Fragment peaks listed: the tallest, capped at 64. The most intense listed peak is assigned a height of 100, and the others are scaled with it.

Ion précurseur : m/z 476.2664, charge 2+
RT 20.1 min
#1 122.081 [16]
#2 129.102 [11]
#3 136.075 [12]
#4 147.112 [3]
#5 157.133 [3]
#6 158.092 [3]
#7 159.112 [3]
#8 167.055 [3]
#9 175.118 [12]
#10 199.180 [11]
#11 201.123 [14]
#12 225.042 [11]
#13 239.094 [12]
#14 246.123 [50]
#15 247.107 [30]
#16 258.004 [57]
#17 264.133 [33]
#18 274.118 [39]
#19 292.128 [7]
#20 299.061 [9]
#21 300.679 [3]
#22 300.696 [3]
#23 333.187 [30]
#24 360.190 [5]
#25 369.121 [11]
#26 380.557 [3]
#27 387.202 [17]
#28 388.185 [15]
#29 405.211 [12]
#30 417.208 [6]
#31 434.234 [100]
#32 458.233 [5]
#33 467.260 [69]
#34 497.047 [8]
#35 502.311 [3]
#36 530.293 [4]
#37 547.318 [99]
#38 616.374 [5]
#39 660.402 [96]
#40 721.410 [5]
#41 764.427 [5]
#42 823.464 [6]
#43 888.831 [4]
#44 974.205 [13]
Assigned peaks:
175.118 y1 +R
333.187 y3 +GT
434.234 y4 +T
547.318 y5 +I
660.402 y6 +I
823.464 y7 +Y
292.128 b2 +QY
405.211 b3 +I
158.092 y1-NH3
417.208 y4-NH3
530.293 y5-NH3
274.118 b2-H2O
387.202 b3-H2O
388.185 b3-NH3
264.133 a2
467.260 parent-H2O++
136.075 imm. Y
Plausible peptides:
1) QYIITGTR, 99%
PTMs: none; Chemical formula: C42H70N12O13; Calculated mass: 950.5185 Da; Mass error: -0.3 ppm; Observed mass: 950.518 Da

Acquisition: The specimen is from Spironucleus salmonicida. Sample conditions: extract: native anti-HA co-immunoprecipitation eluate. Digestion enzyme: trypsin. Mass spectrometer: Orbitrap Fusion Lumos.